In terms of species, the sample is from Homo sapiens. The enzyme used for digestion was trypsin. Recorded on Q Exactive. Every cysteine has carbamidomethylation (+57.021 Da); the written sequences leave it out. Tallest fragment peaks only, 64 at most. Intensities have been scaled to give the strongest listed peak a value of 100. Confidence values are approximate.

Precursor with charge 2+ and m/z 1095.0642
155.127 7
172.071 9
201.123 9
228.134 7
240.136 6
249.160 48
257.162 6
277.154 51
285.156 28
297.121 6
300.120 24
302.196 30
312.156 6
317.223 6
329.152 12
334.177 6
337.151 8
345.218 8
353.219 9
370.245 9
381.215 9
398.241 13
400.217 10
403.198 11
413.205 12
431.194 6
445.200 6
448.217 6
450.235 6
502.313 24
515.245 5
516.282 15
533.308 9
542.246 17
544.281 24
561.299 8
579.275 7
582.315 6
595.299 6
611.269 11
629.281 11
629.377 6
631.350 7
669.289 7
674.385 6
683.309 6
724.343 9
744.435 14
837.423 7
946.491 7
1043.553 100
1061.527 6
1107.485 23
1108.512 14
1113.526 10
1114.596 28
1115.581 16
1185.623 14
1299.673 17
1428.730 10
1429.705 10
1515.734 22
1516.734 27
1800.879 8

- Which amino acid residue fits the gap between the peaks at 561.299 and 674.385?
  The gap amounts to 113.086; the matching residue is leucine or isoleucine (L/I) at residue mass 113.084.

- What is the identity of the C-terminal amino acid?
  K, that is, lysine.

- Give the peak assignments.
  155.127  y1 +K(+8.01)
302.196  y2 +F
502.313  y4 +SI
631.350  y5 +E
744.435  y6 +L
946.491  y8 +SD
1043.553  y9 +P
1114.596  y10 +A
1185.623  y11 +A
1299.673  y12 +N
1428.730  y13 +E
1515.734  y14 +S
277.154  b2 +LY
561.299  b5 +IGN
674.385  b6 +L
544.281  b5-NH3
249.160  a2
533.308  a5
172.071  GN internal
201.123  LS internal
228.134  NL internal
240.136  AAP internal
285.156  IGN internal
300.120  PSD internal
334.177  YIG internal
398.241  IGNL internal
413.205  PSDL internal
448.217  YIGN internal
542.246  PSDLE internal
629.281  PSDLES internal
1516.734  y14 isotope

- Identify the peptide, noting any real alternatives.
  LYIGNLSENAAPSDLESIFK(+8.01)
Posterior probability: 99%
Runners-up: none found